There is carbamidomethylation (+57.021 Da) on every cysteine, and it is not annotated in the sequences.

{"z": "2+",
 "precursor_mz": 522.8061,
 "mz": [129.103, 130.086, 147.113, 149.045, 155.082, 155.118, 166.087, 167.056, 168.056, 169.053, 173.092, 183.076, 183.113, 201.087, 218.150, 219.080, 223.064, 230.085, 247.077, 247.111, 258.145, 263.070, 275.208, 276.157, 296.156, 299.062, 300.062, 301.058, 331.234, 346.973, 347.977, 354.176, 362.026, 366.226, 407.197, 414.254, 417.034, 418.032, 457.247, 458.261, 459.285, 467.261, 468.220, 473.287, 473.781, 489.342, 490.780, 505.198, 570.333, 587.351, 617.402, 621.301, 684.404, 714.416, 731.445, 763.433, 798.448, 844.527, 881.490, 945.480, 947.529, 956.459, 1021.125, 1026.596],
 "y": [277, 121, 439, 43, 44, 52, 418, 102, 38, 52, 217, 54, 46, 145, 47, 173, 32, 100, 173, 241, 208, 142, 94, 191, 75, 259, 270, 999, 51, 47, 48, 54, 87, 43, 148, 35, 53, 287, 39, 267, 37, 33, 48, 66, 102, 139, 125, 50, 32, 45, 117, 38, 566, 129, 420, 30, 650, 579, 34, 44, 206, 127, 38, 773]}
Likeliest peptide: EALNQTLKK (99%)
Modified residues: none
Monoisotopic mass: 1043.5975 Da
Intensity explained: 26%
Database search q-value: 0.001
Protein's organism: Trichoplusia ni
Precursor neutral mass: 1043.598 Da
Residues whose order the peaks leave open: E1-A2, T6-L7
Marked peaks: 129.103 [y_1-H2O]; 130.086 [y_1-NH3]; 147.113 [y_1]; 173.092 [a_2]; 183.076 [b_2-H2O]; 201.087 [b_2]; 275.208 [y_2]; 366.226 [y_6++]; 414.254 [y_7-NH3++]; 489.342 [y_4]; 617.402 [y_5]; 714.416 [y_6-NH3]; 731.445 [y_6]; 844.527 [y_7]

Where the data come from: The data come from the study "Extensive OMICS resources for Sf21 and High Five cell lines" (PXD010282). The study's record names Spodoptera frugiperda and Trichoplusia ni. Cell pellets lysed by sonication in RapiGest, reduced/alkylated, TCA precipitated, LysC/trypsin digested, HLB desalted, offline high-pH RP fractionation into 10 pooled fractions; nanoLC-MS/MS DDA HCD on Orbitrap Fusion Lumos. Recorded for this sample: strain: High Five; material: cells; extract: tryptic peptides, high pH reversed-phase prefractionated; method: MaxQuant Andromeda peak list, HCD FTMS. Proteolytic enzyme: trypsin. Processing: isotope clusters collapsed and converted to charge 1; other peaks left as measured.